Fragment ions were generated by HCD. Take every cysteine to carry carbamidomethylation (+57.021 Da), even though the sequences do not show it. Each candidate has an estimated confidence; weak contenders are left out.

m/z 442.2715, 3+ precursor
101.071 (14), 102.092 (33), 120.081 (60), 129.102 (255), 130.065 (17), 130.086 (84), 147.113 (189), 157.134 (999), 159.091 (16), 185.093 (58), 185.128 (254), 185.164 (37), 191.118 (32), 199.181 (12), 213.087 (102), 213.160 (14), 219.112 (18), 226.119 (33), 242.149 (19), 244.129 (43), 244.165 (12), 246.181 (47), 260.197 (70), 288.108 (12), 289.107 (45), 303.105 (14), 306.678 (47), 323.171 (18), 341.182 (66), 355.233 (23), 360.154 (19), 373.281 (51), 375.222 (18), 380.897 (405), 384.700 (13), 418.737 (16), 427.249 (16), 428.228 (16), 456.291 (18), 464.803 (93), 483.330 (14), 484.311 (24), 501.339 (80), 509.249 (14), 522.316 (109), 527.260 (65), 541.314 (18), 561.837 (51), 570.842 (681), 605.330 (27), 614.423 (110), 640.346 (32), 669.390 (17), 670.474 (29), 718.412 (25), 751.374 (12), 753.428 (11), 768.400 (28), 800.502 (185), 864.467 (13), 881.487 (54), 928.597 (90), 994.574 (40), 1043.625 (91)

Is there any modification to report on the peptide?
None to report.

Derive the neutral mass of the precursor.
1323.793 Da, obtained as 3 × (m/z − 1.00728).

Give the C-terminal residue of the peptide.
Lysine (K)

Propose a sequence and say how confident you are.
AIPDKWIQLLK
Match probability: 0.99

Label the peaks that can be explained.
y1 = 147.113 | y2 = 260.197 | y3 = 373.281 | y4 = 501.339 | y5 = 614.423 | y6 = 800.502 | y7 = 928.597 | y7^2+ = 464.803 | y8 = 1043.625 | y8^2+ = 522.316 | y9^2+ = 570.842 | y9^3+ = 380.897 | b2 = 185.128 | y1-H2O = 129.102 | y1-NH3 = 130.086 | y4-H2O = 483.330 | y4-NH3 = 484.311 | y7-NH3^2+ = 456.291 | y9-H2O^2+ = 561.837 | a2 = 157.134 | PD-CO internal = 185.093 | PD internal = 213.087 | IQ internal = 242.149 | DK internal = 244.129 | PDK internal = 341.182 | IQL internal = 355.233 | WIQ internal = 428.228 | PDKW internal = 527.260 | WIQL internal = 541.314 | PDKWI internal = 640.346 | PDKWIQ internal = 768.400 | immonium Q = 101.071 | immonium W = 159.091